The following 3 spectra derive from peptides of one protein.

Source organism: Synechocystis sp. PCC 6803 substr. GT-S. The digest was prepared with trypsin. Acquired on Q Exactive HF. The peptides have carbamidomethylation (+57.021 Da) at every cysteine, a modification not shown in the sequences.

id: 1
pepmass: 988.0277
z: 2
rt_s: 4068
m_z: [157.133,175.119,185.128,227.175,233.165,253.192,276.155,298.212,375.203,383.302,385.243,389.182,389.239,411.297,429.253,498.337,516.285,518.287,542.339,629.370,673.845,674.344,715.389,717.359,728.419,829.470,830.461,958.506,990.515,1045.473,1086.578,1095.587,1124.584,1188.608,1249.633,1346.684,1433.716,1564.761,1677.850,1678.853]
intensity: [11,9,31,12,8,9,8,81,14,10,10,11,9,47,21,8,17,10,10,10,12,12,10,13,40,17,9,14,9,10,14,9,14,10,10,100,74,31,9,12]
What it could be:
* AIILMSPYQETPIELEK [99%]
What each peak is: 157.133 -> a2 | 185.128 -> b2 | 227.175 -> internal II | 276.155 -> y2 | 298.212 -> b3 | 383.302 -> a4 | 389.182 -> internal PYQ | 389.239 -> y3 | 411.297 -> b4 | 518.287 -> y4 | 542.339 -> b5 | 629.370 -> b6 | 673.845 -> y11²⁺ | 674.344 -> y11²⁺ 13C | 717.359 -> y12²⁺ | 728.419 -> y6 | 829.470 -> y7 | 958.506 -> y8 | 1249.633 -> y10 | 1346.684 -> y11 | 1433.716 -> y12 | 1564.761 -> y13 | 1677.850 -> y14 | 1678.853 -> y14 13C

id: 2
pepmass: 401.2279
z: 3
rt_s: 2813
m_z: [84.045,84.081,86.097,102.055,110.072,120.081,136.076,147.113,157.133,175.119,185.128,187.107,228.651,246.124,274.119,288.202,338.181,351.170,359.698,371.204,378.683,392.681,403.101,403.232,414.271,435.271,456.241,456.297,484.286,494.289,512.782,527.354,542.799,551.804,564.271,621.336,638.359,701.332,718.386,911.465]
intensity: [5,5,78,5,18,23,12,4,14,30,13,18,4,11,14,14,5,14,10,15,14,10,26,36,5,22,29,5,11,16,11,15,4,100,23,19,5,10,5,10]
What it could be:
* VDRLPGEFLR [99%]
What each peak is: 84.045 -> immonium E-H2O | 86.097 -> immonium L/I | 102.055 -> immonium E | 120.081 -> immonium F | 175.119 -> y1 | 187.107 -> a2 | 288.202 -> y2 | 359.698 -> y6²⁺ | 371.204 -> b3 | 435.271 -> y3 | 484.286 -> b4 | 494.289 -> y8²⁺ | 542.799 -> y9-H2O²⁺ | 551.804 -> y9²⁺ | 621.336 -> y5 | 638.359 -> b6 | 718.386 -> y6

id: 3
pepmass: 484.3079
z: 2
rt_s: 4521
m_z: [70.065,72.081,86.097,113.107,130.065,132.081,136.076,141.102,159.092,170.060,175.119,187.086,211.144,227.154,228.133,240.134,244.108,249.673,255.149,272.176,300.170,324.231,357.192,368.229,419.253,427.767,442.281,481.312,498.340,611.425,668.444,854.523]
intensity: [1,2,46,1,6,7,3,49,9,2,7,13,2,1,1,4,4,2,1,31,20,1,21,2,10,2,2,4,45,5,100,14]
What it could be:
* LWGLPLLR [99%]
What each peak is: 70.065 -> immonium P | 86.097 -> immonium L/I | 159.092 -> immonium W | 175.119 -> y1 | 211.144 -> internal LP | 244.108 -> internal WG | 249.673 -> y4²⁺ | 272.176 -> a2 | 300.170 -> b2 | 357.192 -> b3 | 419.253 -> y7-NH3²⁺ | 427.767 -> y7²⁺ | 481.312 -> y4-NH3 | 498.340 -> y4 | 611.425 -> y5 | 668.444 -> y6 | 854.523 -> y7

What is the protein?
Uncharacterized AAA domain-containing protein ycf46 (slr0374, Q55589).

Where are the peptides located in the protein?
AIILMSPYQETPIELEK (115-131), LWGLPLLR (281-288), VDRLPGEFLR (372-381).

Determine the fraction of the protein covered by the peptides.
35 of 501 amino acid residues (7%).